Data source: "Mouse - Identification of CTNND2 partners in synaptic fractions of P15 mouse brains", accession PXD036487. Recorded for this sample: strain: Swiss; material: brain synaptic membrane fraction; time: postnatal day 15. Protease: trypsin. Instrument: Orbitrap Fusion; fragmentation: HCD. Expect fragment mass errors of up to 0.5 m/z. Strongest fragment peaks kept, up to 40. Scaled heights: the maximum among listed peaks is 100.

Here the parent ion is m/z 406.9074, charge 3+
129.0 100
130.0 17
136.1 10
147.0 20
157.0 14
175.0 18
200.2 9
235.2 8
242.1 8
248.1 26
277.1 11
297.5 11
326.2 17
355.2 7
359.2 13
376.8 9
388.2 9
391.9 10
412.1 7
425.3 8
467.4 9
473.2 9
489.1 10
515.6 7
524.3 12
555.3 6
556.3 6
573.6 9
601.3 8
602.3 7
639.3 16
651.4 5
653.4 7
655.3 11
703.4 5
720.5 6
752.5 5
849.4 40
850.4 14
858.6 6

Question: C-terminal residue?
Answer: Lysine, symbol K.

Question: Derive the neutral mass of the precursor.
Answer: Taking the proton mass 1.00728 off the m/z and then multiplying by 3 gives 1217.700 Da.

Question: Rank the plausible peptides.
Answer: LKKPLDFETK
Estimated confidence: 0.99

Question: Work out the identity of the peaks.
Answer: 129.0 (y1-H2O); 147.0 (y1); 242.1 (b2); 248.1 (y2); 359.2 (y3-H2O); 376.8 (y6(2+)); 425.3 (y7(2+)); 467.4 (b4); 489.1 (y8(2+)); 524.3 (y4); 639.3 (y5); 752.5 (y6); 849.4 (y7); 850.4 (y7+i)

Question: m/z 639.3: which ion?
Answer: At m/z 639.3 the ion is y5, which denotes the last 5 residues (DFETK), charge 1+.

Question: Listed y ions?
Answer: y1, y2, y4, y5, y6, y7 and y8.